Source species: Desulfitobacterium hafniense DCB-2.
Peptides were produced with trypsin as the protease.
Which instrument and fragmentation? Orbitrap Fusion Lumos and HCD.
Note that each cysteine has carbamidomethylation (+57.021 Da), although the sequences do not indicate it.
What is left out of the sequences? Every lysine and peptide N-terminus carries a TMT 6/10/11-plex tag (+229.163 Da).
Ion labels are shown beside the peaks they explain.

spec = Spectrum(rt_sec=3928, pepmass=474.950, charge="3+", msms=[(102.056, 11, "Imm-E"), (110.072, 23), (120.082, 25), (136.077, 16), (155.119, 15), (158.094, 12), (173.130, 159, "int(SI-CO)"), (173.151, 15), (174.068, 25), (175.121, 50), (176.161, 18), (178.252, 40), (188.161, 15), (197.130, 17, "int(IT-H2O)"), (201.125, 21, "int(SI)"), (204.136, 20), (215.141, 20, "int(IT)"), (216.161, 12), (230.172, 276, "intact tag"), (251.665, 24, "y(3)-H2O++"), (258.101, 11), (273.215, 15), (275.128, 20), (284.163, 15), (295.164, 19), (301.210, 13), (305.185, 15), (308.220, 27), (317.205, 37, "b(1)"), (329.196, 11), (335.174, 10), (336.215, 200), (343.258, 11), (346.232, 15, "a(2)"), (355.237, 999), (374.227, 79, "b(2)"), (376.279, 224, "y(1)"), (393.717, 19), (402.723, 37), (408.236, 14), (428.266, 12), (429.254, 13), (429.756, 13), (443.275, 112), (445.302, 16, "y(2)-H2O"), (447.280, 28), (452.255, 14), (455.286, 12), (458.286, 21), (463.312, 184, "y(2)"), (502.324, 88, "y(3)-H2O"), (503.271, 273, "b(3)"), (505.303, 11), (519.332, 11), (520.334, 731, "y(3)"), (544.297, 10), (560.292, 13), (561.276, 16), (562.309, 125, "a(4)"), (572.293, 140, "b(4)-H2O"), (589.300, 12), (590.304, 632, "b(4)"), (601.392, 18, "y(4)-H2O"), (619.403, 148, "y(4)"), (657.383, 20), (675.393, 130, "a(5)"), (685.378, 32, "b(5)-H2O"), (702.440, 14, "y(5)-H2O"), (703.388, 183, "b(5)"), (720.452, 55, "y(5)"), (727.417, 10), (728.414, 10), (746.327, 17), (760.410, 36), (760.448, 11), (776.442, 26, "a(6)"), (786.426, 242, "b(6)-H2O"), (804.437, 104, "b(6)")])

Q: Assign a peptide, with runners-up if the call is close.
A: SGESITVGSK (confidence 99%)

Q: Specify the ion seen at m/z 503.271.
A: m/z 503.271 is b(3): the first 3 residues (SGE), charge 1+.

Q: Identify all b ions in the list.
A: b1, b2, b3, b4, b5 and b6.